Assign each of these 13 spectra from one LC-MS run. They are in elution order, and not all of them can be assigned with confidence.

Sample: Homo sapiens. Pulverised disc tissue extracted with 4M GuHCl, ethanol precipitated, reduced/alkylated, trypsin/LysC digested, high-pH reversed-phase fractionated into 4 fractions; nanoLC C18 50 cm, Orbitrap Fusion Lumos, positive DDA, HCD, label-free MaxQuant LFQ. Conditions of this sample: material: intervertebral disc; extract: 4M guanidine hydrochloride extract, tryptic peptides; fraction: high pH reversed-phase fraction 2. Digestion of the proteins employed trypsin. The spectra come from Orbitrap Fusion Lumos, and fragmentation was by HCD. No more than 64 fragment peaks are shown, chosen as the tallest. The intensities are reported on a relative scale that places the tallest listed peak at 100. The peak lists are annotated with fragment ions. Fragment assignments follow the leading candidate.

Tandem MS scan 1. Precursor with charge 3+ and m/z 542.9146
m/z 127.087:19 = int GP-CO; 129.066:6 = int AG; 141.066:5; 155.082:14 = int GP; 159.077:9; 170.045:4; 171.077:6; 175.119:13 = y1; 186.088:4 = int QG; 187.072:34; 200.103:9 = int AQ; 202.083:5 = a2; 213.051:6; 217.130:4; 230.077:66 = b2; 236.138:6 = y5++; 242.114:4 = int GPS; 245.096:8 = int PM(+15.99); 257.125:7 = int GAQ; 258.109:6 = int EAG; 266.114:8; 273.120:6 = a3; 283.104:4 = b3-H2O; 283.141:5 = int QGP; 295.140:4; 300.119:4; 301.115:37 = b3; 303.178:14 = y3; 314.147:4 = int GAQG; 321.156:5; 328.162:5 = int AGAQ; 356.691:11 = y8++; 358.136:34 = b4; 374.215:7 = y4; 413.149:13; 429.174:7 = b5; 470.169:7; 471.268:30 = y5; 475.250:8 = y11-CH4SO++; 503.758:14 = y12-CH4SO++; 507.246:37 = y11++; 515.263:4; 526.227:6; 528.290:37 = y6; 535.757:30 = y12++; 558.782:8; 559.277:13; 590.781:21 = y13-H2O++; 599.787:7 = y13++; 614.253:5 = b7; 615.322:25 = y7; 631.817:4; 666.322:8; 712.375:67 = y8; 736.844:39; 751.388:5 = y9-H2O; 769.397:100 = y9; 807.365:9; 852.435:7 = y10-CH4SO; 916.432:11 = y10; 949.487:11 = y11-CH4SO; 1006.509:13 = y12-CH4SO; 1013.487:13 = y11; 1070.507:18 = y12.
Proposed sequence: (+43.01)-GEAGAQGPM(+15.99)GPSGPAGAR
Match confidence: leaning
Not ruled out: (+43.01)-GEAGAQGP(+15.99)MGPSGPAGAR (doubtful)

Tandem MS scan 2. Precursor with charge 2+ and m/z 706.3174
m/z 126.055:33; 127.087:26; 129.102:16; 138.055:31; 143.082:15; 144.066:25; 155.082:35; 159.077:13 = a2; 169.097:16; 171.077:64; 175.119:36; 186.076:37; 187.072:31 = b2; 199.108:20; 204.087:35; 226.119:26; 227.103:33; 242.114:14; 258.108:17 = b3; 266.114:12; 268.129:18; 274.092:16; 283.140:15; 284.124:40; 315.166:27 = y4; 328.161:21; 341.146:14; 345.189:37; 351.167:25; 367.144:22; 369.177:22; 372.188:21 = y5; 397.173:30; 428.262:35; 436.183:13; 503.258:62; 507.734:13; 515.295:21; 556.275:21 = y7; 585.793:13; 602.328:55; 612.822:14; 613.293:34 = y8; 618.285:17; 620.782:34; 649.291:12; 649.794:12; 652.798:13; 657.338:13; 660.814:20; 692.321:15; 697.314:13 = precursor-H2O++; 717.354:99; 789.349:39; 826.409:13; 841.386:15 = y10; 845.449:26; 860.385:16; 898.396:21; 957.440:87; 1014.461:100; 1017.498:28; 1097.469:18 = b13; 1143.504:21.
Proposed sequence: GEAGAQGPMGPSGPAGA
Match confidence: fairly confident
Source protein: Collagen alpha-1(II) chain (COL2A1, P02458); Protein positions: 1089-1105

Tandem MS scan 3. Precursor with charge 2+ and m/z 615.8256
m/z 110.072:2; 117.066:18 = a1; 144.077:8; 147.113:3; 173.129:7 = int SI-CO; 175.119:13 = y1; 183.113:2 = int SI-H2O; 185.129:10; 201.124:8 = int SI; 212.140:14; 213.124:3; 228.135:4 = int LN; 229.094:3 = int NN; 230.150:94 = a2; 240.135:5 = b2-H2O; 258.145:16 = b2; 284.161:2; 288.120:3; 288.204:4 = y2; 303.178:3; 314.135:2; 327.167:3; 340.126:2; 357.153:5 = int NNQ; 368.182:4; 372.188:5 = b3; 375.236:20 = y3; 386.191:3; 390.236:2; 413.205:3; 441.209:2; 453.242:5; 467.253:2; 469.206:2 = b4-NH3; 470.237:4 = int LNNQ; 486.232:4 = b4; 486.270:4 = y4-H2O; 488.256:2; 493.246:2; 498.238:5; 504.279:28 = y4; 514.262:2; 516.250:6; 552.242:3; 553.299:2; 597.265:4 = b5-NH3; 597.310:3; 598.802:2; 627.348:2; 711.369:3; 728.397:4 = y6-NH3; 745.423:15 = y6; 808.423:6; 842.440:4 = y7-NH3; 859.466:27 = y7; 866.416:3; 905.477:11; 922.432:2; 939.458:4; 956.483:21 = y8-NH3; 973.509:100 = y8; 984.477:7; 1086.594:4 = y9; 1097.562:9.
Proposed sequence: (+57.02)-SLNNQIESIR
Match confidence: leaning

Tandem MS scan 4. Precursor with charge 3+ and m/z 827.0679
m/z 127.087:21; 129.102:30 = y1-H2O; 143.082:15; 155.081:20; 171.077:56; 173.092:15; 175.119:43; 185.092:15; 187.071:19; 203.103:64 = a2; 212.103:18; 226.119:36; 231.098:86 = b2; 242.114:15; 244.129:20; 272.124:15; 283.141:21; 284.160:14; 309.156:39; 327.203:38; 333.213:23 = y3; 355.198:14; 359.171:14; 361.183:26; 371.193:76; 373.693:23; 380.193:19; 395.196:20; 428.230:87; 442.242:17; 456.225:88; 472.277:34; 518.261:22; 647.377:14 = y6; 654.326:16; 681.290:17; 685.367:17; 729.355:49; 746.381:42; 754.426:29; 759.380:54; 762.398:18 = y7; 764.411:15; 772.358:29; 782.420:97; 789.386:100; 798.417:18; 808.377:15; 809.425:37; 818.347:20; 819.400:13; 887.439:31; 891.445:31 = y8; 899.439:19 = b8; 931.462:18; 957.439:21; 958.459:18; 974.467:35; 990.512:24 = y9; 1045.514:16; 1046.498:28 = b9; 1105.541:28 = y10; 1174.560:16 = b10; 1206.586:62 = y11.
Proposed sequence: TEIDKPSQM(+15.99)QVTDVQ(+0.98)DNSISVK
Match confidence: fairly confident
Source protein: Fibronectin (FN1, P02751); Protein positions: 1631-1652

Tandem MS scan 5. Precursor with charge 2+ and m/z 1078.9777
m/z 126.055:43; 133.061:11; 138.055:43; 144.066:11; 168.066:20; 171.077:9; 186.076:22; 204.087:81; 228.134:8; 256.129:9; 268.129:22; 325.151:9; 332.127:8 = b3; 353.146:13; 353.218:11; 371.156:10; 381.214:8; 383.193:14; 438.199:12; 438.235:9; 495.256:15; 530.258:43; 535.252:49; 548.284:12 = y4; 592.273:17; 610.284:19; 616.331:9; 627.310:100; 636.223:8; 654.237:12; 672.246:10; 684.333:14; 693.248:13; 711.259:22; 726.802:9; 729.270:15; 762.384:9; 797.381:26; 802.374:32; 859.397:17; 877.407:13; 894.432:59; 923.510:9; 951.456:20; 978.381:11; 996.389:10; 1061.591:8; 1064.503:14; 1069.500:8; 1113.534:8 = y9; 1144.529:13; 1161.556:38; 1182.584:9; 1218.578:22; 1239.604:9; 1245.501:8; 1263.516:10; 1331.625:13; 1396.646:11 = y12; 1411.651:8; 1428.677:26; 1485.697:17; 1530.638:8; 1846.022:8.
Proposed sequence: AMEISDNPGEHELGEPEFR
Match confidence: tentative

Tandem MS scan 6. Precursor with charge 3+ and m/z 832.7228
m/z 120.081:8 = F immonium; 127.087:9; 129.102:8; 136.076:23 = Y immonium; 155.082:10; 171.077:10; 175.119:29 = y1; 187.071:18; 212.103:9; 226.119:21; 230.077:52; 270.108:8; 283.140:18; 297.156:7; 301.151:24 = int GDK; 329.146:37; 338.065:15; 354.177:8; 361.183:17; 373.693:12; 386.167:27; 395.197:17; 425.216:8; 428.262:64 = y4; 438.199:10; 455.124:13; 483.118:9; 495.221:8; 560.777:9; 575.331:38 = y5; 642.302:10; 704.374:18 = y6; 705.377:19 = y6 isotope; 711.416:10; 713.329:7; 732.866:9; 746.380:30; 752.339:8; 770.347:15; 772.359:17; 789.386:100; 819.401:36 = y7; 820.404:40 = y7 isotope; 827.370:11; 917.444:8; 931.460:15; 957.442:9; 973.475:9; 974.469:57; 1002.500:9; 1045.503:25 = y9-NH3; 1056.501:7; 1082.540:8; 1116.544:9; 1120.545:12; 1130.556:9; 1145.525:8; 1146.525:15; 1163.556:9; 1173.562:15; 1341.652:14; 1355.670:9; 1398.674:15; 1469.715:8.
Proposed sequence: YPIHTPREGC(+57.02)YGDKDEFPGVR isolated at M+3
Match confidence: fairly confident
Source protein: Aggrecan core protein (ACAN, P16112); Protein positions: 211-231

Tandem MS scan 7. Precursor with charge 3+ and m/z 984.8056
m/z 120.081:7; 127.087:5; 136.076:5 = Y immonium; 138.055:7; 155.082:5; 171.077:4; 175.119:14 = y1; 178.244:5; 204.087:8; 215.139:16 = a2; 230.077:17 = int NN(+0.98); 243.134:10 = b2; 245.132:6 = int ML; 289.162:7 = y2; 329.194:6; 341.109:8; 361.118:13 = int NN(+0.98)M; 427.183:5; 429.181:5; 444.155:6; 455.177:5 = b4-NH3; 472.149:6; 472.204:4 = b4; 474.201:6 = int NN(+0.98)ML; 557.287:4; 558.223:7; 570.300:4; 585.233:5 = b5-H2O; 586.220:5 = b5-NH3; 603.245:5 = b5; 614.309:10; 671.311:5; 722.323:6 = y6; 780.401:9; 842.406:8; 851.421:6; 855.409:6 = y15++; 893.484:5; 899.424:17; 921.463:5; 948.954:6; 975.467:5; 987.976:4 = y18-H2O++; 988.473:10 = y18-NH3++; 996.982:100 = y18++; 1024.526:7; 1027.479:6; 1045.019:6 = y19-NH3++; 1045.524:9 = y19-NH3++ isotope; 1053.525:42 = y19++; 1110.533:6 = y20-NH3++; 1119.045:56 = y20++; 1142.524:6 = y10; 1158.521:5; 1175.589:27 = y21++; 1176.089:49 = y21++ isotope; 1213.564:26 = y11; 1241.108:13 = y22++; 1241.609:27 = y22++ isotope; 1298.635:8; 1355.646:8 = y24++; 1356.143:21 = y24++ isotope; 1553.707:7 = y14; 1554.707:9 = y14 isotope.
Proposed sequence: LENN(+0.98)MLMLPSVRPQDAGTYVC(+57.02)TATNR
Match confidence: leaning
Not ruled out: LEN(+0.98)NMLMLPSVRPQDAGTYVC(+57.02)TATNR (doubtful)
Source protein: Basement membrane-specific heparan sulfate proteoglycan core protein (HSPG2, P98160); Protein positions: 3621-3646

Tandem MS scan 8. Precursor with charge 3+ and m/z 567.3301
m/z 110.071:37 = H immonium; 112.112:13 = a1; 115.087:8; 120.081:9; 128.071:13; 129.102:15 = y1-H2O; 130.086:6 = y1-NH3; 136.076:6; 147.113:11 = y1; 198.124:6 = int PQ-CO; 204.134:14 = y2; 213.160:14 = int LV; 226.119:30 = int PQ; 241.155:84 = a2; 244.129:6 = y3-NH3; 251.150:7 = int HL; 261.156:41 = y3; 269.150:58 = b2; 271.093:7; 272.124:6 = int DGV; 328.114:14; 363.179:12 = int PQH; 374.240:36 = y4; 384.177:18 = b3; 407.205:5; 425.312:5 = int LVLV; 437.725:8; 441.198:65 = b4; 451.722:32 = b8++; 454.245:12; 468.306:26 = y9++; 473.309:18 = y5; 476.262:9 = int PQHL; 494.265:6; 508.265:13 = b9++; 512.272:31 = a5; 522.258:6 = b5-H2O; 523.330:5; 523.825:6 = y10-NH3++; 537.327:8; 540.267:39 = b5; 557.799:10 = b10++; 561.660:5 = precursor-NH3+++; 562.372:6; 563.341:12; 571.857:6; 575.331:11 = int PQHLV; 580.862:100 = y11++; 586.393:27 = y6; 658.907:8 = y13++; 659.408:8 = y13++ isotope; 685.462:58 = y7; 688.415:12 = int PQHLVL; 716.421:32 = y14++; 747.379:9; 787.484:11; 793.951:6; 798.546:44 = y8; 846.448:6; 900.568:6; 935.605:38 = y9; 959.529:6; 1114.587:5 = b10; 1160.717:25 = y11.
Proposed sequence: (+26.02)-IEDGVPQHLVLVLGGK
Match confidence: tentative

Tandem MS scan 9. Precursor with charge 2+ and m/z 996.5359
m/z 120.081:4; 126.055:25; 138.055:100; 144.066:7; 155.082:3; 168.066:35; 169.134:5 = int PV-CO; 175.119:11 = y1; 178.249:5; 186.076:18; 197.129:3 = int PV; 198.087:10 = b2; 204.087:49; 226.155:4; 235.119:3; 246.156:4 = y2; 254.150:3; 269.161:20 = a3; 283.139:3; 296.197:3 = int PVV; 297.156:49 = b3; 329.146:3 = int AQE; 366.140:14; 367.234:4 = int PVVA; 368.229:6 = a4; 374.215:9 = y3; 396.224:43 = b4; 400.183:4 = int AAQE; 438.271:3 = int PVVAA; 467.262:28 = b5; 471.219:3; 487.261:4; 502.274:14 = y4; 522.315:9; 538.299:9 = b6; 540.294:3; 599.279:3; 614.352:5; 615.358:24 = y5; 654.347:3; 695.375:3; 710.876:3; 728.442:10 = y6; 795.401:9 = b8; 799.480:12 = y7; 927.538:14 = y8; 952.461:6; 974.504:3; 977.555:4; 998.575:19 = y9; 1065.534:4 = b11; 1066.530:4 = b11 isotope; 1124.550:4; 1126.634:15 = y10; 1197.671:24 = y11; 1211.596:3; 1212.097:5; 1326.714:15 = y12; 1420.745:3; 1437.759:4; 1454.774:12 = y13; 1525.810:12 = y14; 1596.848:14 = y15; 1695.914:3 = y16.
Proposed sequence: (+43.01)-GPVVAAQEAQAQAILQQAR
Match confidence: fairly confident
Source protein: Collagen alpha-2(XI) chain (COL11A2, P13942); Protein positions: 464-482

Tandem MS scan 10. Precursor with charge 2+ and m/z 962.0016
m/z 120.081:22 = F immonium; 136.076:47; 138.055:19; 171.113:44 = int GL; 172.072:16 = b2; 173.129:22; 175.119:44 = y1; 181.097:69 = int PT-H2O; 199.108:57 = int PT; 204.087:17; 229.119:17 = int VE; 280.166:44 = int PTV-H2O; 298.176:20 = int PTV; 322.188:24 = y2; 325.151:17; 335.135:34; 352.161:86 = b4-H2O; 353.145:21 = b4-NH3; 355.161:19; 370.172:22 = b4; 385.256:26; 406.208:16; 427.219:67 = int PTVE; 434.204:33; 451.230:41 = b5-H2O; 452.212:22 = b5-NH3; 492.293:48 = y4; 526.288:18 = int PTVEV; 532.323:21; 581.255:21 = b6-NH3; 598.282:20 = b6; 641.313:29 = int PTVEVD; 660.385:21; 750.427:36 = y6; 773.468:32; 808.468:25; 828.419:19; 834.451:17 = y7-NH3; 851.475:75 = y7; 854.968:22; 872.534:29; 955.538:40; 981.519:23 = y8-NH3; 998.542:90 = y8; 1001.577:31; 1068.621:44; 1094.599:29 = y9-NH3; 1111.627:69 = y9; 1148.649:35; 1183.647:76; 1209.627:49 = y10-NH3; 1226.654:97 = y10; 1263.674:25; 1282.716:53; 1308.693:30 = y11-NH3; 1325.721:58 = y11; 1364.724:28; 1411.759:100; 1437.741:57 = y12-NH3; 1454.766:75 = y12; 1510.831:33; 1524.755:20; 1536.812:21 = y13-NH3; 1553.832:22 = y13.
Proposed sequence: GNPTVEVDLFTSK(+43.01)GLFR
Match confidence: fairly confident
Source protein: Alpha-enolase (ENO1, P06733); Protein positions: 16-32

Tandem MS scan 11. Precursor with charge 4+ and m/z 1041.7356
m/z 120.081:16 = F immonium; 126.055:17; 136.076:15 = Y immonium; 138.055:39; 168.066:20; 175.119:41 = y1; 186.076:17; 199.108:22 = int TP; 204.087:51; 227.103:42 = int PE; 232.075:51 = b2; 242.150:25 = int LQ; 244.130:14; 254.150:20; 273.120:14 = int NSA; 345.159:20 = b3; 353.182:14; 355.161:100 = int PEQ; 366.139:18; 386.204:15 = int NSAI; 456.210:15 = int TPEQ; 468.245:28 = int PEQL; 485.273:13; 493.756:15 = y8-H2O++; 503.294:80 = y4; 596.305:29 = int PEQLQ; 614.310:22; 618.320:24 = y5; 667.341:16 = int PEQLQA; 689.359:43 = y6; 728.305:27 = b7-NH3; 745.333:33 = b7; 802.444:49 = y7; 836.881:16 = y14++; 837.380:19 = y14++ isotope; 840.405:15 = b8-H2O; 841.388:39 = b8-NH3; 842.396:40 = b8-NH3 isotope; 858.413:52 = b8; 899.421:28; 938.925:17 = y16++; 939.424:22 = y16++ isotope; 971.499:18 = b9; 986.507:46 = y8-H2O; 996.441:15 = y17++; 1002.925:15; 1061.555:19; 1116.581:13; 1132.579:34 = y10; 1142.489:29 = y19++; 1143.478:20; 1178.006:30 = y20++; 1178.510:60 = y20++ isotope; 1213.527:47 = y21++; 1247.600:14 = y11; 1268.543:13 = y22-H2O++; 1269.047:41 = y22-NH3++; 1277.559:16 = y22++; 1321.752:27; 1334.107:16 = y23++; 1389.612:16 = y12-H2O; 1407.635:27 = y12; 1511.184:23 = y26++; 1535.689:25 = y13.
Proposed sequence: AC(+57.02)LQNSAIIATPEQLQAAYEDGFHQC(+57.02)DAGW(+15.99)LADQTVR
Match confidence: leaning

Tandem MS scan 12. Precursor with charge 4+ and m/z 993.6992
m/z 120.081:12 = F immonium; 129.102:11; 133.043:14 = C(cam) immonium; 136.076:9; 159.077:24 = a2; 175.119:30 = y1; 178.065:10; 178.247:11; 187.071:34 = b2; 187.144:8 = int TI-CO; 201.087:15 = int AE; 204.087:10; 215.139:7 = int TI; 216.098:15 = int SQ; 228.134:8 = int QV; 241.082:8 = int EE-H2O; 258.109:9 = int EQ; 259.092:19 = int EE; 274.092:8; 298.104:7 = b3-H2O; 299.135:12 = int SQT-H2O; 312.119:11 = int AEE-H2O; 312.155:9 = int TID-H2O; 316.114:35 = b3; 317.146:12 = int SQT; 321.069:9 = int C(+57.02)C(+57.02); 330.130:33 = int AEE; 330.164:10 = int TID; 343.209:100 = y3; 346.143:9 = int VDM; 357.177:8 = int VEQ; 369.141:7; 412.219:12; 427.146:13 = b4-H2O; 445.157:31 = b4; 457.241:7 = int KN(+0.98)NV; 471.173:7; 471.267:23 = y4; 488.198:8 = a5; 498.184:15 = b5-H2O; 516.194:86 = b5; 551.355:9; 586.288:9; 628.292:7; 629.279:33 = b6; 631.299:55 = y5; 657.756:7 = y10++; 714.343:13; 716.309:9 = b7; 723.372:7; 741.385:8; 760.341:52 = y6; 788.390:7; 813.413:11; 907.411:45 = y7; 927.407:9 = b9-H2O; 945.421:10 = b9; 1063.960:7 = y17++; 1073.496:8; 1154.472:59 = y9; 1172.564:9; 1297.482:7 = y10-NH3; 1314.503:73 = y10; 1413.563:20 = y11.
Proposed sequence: DAEEAISQTIDTIVDMIKN(+0.98)NVEQVC(+57.02)C(+57.02)SFEC(+57.02)QPAR
Match confidence: tentative
Not ruled out: DAEEAISQTIDTIVDMIKNN(+0.98)VEQVC(+57.02)C(+57.02)SFEC(+57.02)QPAR (tentative); DAEEAISQTIDTIVDMIKNNVEQ(+0.98)VC(+57.02)C(+57.02)SFEC(+57.02)QPAR (doubtful)
Source protein: Collagen alpha-1(VI) chain (COL6A1, P12109); Protein positions: 223-256

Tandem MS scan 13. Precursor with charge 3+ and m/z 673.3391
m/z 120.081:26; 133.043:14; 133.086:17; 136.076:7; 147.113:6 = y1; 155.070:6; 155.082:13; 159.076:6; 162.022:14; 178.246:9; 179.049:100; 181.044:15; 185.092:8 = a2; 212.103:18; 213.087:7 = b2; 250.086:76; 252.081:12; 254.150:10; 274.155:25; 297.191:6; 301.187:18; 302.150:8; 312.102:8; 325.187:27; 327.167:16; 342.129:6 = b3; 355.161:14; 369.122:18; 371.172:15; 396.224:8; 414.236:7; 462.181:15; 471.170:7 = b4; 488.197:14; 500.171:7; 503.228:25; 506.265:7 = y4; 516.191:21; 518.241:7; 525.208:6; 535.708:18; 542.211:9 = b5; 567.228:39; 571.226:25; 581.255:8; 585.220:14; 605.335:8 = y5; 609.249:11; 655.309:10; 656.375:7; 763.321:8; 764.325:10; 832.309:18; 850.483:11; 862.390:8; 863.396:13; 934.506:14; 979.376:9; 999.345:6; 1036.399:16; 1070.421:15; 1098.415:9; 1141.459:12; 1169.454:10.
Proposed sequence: (+26.02)-DAEEAISQTIDTIVDMIK
Match confidence: tentative